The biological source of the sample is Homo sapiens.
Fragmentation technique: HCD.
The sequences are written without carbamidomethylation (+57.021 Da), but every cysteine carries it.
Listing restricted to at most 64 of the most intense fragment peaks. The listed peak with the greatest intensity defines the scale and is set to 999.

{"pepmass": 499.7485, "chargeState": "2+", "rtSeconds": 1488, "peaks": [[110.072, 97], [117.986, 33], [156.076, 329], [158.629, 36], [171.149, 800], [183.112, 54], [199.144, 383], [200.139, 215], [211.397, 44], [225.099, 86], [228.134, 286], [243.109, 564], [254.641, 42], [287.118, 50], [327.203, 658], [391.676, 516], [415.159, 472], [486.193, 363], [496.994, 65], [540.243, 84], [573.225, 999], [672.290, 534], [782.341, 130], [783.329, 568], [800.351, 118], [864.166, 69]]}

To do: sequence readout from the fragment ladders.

Given a precursor m/z of 499.7485 and a charge of 2+, the neutral mass equals 997.482 Da.

The y ladder begins at 19.018 (water plus a proton) and is read from the C-terminus:
y1 156.076: +137.058 = H
y2 243.109: +87.033 = S
y4 415.159: +172.050 = possibly D + G (order not shown)
y5 486.193: +71.034 = A
y6 573.225: +87.032 = S
y7 672.290: +99.065 = V
y8 800.351: +128.061 = Q
Last y -> MH+ (whole peptide): 198.14 = possibly V + V

Start at 1.007 (a proton) and follow the b series from the N-terminus:
b2 199.144: +198.137 = possibly V + V
b3 327.203: +128.059 = Q

The steps fix (198.137 Da)QVSA(172.050 Da)SH, where a mass stands for residues that they leave open.

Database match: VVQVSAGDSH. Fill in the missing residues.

VV weighs 198.137, for the gap of 198.137.
GD weighs 172.048, for the gap of 172.050.
Its calculated mass is 997.483 Da, and the precursor gives 997.482.

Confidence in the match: high
Fragment assignments: 110.07 immonium H, 156.08 y1+, 171.15 a2+, 199.14 b2+, 200.14 internal-VQ-CO, 225.10 y2-H2O+, 228.13 internal-VQ, 243.11 y2+, 287.12 y6++, 327.20 b3+, 391.68 y8-H2O++, 415.16 y4+, 486.19 y5+, 573.23 y6+, 672.29 y7+, 782.34 y8-H2O+, 783.33 y8-NH3+, 800.35 y8+